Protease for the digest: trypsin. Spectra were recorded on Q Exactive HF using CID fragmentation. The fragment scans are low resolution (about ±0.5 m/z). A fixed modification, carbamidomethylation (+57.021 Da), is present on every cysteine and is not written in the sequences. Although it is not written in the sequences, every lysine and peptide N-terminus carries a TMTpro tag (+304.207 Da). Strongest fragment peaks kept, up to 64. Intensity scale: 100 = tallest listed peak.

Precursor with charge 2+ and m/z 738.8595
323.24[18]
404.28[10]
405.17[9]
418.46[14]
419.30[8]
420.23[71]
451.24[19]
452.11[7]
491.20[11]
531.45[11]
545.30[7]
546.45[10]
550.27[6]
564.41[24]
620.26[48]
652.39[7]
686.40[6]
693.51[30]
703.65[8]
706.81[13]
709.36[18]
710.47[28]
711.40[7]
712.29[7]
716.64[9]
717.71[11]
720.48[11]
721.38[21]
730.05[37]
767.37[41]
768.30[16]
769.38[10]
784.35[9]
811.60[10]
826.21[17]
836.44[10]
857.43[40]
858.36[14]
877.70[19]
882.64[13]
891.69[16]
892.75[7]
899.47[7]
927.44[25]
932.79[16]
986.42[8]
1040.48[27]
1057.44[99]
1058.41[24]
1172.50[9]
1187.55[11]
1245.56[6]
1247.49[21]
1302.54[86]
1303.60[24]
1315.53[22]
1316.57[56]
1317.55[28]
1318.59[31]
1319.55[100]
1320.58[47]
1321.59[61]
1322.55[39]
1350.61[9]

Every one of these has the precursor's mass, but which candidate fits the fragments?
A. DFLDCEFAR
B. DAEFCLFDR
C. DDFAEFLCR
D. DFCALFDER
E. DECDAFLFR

DAEFCLFDR, labeled B.

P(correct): 0.99
Peak annotations:
550.27 → y4
857.43 → y6
986.42 → y7
1057.44 → y8
420.23 → b1
491.20 → b2
620.26 → b3
767.37 → b4
927.44 → b5
1040.48 → b6
1187.55 → b7
1302.54 → b8
899.47 → a5
730.05 → precursor-H2O++
768.30 → b4 iso1
858.36 → y6 iso1
1058.41 → y8 iso1
1303.60 → b8 iso1